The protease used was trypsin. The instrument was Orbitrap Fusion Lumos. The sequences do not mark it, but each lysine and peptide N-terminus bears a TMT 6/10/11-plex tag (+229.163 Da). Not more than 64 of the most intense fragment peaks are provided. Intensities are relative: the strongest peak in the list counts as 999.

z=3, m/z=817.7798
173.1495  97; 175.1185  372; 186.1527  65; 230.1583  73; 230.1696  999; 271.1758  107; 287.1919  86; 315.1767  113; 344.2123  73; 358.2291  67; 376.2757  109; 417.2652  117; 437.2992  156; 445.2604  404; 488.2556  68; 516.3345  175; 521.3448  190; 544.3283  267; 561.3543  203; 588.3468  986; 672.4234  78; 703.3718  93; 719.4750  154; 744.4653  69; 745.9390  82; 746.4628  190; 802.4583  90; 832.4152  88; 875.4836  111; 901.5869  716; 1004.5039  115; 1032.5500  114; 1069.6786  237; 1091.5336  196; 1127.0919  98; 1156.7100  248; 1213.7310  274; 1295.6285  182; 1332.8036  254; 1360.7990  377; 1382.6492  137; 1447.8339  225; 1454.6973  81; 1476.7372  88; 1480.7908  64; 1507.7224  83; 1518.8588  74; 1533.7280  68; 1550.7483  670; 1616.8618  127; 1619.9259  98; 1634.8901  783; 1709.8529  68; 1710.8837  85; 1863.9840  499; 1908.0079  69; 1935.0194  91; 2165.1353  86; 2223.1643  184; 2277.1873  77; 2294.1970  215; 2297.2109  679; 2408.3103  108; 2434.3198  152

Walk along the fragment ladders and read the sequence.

Precursor m/z 817.7798 at 3+ works out to 2450.318 Da neutral mass.

Starting from water plus a proton (19.018), the y series reads from the C-terminus:
y1 175.1185: +156.1007 = R
y 588.3468: +413.2283 = a stretch that the mass alone does not identify
y 703.3718: +115.0250 = D
y 832.4152: +129.0434 = E
y 1004.5039: +172.0887 = a gap that could be A + T
y 1091.5336: +87.0297 = S
y 1295.6285: +204.0949 = a gap that could be F + G
y 1382.6492: +87.0207 = S
y 1550.7483: +168.0991 = a gap that could be A + P
y 1908.0079: +357.2596 = K(+229.16)
y 2165.1353: +257.1274 = a gap that could be A + W
How far from the last y ion to MH+? 286.19 = G with the terminal +229.16

From the N-terminus, the b series, with one proton (1.007) as its origin:
b1 287.1919: +286.1846 = G with the terminal +229.16
b2 344.2123: +57.0204 = G
b3 445.2604: +101.0481 = T
b4 544.3283: +99.0679 = V
b5 901.5869: +357.2586 = K(+229.16)
b7 1069.6786: +168.0917 = a gap that could be A + P
b8 1156.7100: +87.0314 = S
b9 1213.7310: +57.0210 = G
b10 1360.7990: +147.0680 = F
b11 1447.8339: +87.0349 = S
b12 1518.8588: +71.0249 = A
b13 1619.9259: +101.0671 = T
b15 1863.9840: +244.0581 = a gap that could be D + E
b16 1935.0194: +71.0354 = A

From b 1935.0194, y 175.1185 and the neutral mass: 342.19 = a gap that could be R + W

So far the sequence reads GGTVK[168.0917]SGFSATEDA[342.19]R, with masses in place of the unread parts.

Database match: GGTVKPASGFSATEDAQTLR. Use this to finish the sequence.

168.0917 = PA (calculated 168.090)
342.19 = QTL (calculated 342.190)
Total: 2450.317 Da calculated, 2450.318 Da from the precursor.

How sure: secure, 99%
Explained peaks: 175.1185 y1, 588.3468 y5, 703.3718 y6, 832.4152 y7, 1004.5039 y9, 1091.5336 y10, 1295.6285 y12, 1382.6492 y13, 1550.7483 y15, 1908.0079 y16, 2165.1353 y19, 287.1919 b1, 344.2123 b2, 445.2604 b3, 544.3283 b4, 901.5869 b5, 1069.6786 b7, 1156.7100 b8, 1213.7310 b9, 1360.7990 b10, 1447.8339 b11, 1518.8588 b12, 1619.9259 b13, 1863.9840 b15, 1935.0194 b16, 2277.1873 b19, 271.1758 y2-NH3, 1533.7280 y15-NH3, 417.2652 a3, 516.3345 a4, 1332.8036 a10, 230.1696 cleaved tag